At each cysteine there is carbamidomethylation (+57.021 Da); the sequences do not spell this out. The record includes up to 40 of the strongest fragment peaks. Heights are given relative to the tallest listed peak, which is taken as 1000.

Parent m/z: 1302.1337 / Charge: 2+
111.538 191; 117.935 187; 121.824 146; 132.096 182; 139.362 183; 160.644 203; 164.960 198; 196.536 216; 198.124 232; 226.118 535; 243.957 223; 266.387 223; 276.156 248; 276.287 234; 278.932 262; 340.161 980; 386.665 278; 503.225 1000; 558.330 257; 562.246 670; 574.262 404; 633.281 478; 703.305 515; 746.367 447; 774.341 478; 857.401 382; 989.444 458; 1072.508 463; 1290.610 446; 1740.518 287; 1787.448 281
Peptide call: [Delta:H(2)C(2)]-AQNYAEAANLLQSTLDQLAGNDEK
Chance of being right: 90%
Modified residues: an acetaldehyde adduct on the N-terminus
Peaks accounted for:
198.124: a2
226.118: b2
276.156: y2
340.161: b3
503.225: b4
562.246: y5
574.262: b5
633.281: y6
703.305: b6
746.367: y7
774.341: b7
857.401: y8-NH3
989.444: y9
1072.508: b10
1290.610: y12

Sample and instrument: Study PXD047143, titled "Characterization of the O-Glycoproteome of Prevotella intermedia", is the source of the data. The analysed material came from Prevotella intermedia ATCC 25611 = DSM 20706. The sample: strain: ATCC 25611. For digestion, trypsin was used. Acquisition instrument: Orbitrap Fusion Lumos.